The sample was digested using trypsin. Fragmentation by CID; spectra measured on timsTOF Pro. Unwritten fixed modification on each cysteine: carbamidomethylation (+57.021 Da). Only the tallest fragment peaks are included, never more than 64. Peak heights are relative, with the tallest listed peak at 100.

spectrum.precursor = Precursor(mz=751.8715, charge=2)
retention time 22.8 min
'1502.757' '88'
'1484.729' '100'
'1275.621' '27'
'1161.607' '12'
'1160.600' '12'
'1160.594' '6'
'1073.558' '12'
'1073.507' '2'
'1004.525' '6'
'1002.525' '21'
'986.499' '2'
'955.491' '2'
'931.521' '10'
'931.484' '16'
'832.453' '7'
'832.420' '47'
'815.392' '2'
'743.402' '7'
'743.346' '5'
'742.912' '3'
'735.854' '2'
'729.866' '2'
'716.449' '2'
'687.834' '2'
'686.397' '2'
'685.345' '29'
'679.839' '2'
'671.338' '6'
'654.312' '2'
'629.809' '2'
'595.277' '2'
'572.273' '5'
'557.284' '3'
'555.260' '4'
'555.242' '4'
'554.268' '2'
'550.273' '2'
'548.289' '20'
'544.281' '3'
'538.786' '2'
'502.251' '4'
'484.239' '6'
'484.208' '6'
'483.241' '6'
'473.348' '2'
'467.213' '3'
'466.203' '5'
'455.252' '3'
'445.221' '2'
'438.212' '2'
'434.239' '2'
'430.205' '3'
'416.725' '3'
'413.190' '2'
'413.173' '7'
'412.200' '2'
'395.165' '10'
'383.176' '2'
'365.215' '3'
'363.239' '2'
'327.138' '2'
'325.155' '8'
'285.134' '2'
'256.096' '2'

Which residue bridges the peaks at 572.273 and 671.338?
A difference of 99.065 is observed; it matches valine (V), residue mass 99.068.

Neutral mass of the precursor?
(m/z − 1.00728) × 2 = 1501.728 Da.

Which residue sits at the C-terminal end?
That is arginine (R).

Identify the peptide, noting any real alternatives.
1. QVDSAAVFHNASTR [0.99]

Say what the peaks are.
  325.155 b3-H2O
  413.173 b4-NH3
  430.205 b4
  434.239 y4
  484.208 b5-NH3
  544.281 a6
  548.289 y5
  554.268 b6-H2O
  555.242 b6-NH3
  572.273 b6
  629.809 y12-NH3^2
  654.312 b7-NH3
  671.338 b7
  685.345 y6
  815.392 y7-NH3
  832.420 y7
  931.484 y8
  1002.525 y9
  1073.558 y10
  1160.594 y11
  1275.621 y12
  1502.757 parent

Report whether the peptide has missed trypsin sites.
Zero missed sites.

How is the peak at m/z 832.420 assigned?
m/z 832.420, ion y7, the last 7 residues (FHNASTR), charge 1+.

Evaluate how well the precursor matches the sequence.
Compared with the calculated m/z (751.8710), the error amounts to +0.7 ppm.

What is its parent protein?
Delta-1-pyrroline-5-carboxylate synthase A (P5CSA, P54887), residues 642 to 655 (other genes whose proteins hold it: 6).